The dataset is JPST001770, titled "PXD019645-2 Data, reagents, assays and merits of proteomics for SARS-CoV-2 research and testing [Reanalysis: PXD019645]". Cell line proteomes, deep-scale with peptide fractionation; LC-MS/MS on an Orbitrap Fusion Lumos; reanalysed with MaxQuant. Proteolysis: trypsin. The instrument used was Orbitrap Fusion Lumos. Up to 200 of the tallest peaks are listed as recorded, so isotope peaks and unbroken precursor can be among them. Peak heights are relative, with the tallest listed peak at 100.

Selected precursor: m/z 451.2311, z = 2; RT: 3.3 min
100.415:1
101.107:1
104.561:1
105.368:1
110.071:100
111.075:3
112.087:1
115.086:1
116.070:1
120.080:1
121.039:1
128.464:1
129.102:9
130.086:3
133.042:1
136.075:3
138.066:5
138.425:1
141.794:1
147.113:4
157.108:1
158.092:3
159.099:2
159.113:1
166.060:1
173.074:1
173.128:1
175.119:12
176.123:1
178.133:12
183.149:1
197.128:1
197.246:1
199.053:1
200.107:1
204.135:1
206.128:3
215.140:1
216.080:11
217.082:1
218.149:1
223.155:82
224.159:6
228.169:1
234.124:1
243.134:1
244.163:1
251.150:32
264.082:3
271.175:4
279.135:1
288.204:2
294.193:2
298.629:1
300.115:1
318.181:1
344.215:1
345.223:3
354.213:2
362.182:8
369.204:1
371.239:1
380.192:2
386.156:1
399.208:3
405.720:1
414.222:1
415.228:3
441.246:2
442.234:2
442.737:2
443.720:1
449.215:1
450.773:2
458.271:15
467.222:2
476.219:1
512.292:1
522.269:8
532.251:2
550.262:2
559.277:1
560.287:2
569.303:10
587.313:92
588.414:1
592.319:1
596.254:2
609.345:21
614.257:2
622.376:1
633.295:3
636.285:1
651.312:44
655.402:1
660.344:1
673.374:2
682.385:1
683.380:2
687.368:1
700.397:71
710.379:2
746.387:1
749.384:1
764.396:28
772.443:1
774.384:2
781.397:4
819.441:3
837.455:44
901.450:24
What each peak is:
m/z 175.119: y1
m/z 288.204: y2
m/z 522.269: y4
m/z 651.312: y5
m/z 764.396: y6
m/z 251.150: b2
m/z 380.192: b3
m/z 467.222: b4
m/z 614.257: b5
m/z 157.108: y1-H2O
m/z 158.092: y1-NH3
m/z 271.175: y2-NH3
m/z 371.239: y3-CH4SO
m/z 458.271: y4-CH4SO
m/z 587.313: y5-CH4SO
m/z 633.295: y5-H2O
m/z 700.397: y6-CH4SO
m/z 746.387: y6-H2O
m/z 362.182: b3-H2O
m/z 449.215: b4-H2O
m/z 550.262: b5-CH4SO
m/z 596.254: b5-H2O
m/z 298.629: b5-H2O++
m/z 223.155: a2
m/z 901.450: parent
m/z 215.140: int. IE-CO
m/z 217.082: int. ES
m/z 243.134: int. IE
m/z 110.071: imm. H
m/z 112.087: imm. R-NH3
m/z 111.075: imm. H isotope
m/z 176.123: y1 isotope
m/z 224.159: a2 isotope
Sequence: HIESM[Oxidation]IR
How sure: 0.80
Other contenders: HLESM[Oxidation]LR (confidence 0.20)
Neutral mass: 900.448 Da